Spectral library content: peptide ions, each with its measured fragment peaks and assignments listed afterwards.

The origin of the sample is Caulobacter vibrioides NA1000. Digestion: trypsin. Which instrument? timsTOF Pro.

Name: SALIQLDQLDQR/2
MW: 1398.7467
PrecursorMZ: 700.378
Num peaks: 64
245.11 34
263.15 138
272.15 202
277.03 35
303.18 89 y2
327.16 65
355.23 139 int. LIQ
357.18 56 int. QLD
358.25 43
385.23 79
385.24 142 b4
418.20 167 y3
440.26 35
447.23 32
485.30 87 a5
488.29 68
495.29 49 b5-H2O
496.28 58 b5-NH3
504.28 33
508.26 94 y8^2+
513.30 149 b5
515.24 38
531.28 128 y4
547.30 57
556.27 32
556.30 36 y9-NH3^2+
562.28 35
564.81 128 y9^2+
564.83 35
579.32 40
598.39 56 a6
608.37 47 b6-H2O
621.84 78
626.39 51 b6
626.41 55
635.83 39
642.32 36 y5-NH3
643.32 37
659.34 156 y5
670.33 73
681.38 41
716.46 35
757.34 64 y6-NH3
774.37 282
774.38 242 y6
784.47 81
800.38 53
812.51 91
861.91 38
883.47 38
887.46 511 y7
898.42 34
912.56 38
960.42 64
982.55 56 b9
998.49 146 y8-NH3
1015.51 999 y8
1071.51 36
1115.57 34
1128.60 235 y9
1137.66 570
1149.57 34
1399.74 151 precursor
1399.80 577
Assignment confidence: 99%